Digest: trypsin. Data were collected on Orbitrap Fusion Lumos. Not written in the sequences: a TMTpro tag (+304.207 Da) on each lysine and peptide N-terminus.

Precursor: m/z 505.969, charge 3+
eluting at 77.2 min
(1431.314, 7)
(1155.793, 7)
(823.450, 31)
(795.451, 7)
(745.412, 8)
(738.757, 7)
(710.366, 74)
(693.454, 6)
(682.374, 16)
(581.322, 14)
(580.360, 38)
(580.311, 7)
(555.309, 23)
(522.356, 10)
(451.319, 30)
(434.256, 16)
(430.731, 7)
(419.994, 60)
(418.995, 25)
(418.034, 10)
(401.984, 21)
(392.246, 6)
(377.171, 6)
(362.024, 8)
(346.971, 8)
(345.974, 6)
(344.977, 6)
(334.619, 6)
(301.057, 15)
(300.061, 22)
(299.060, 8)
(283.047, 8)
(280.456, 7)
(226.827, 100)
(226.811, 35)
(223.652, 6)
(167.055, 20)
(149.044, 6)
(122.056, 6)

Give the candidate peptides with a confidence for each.
EFELLEK, probability 99%

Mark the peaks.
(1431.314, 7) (?)
(1155.793, 7) (?)
(823.450, 31) (b4)
(795.451, 7) (a4)
(745.412, 8) (?)
(738.757, 7) (?)
(710.366, 74) (b3)
(693.454, 6) (?)
(682.374, 16) (a3)
(581.322, 14) (b2)
(580.360, 38) (y2)
(580.311, 7) (?)
(555.309, 23) (?)
(522.356, 10) (?)
(451.319, 30) (y1)
(434.256, 16) (b1)
(430.731, 7) (?)
(419.994, 60) (?)
(418.995, 25) (?)
(418.034, 10) (?)
(401.984, 21) (?)
(392.246, 6) (?)
(377.171, 6) (?)
(362.024, 8) (?)
(346.971, 8) (?)
(345.974, 6) (?)
(344.977, 6) (?)
(334.619, 6) (?)
(301.057, 15) (?)
(300.061, 22) (?)
(299.060, 8) (?)
(283.047, 8) (?)
(280.456, 7) (?)
(226.827, 100) (?)
(226.811, 35) (?)
(223.652, 6) (?)
(167.055, 20) (?)
(149.044, 6) (?)
(122.056, 6) (?)

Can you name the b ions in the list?
b1, b2, b3 and b4.

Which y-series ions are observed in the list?
y1 and y2.